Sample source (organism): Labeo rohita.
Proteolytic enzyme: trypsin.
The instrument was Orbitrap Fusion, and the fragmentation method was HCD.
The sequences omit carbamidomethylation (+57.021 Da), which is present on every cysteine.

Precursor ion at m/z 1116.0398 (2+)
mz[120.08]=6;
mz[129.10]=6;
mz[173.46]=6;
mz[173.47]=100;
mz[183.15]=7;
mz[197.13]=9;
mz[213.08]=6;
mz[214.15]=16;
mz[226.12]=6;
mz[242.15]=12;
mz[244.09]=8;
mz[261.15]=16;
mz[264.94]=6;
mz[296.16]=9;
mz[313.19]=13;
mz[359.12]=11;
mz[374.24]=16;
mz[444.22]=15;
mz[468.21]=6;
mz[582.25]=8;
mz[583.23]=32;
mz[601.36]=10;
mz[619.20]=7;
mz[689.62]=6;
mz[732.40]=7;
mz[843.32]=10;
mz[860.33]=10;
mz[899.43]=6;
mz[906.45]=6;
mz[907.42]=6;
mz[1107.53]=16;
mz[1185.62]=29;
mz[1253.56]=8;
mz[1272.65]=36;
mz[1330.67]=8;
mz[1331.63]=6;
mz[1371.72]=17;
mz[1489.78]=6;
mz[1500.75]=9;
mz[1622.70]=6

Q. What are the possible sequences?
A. QLAGDDMEVSPNELMNILNK, confident

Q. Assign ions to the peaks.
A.
ion	m/z
y1-H2O+	129.10
a2+	214.15
b2+	242.15
NE internal	244.09
y2+	261.15
b3-NH3+	296.16
b3+	313.19
AGDD internal	359.12
y3+	374.24
b5-NH3+	468.21
b6-H2O+	582.25
b6-NH3+	583.23
y5+	601.36
y6+	732.40
b8-NH3+	843.32
b8+	860.33
precursor-NH3++	1107.53
y10+	1185.62
y11+	1272.65
y12+	1371.72
y13+	1500.75

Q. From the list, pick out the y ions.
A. y2, y3, y5, y6, y10, y11, y12 and y13.

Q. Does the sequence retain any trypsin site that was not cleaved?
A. Missed cleavages: none.

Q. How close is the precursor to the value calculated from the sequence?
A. The error is +1.8 ppm, given a calculated m/z of 1116.0378.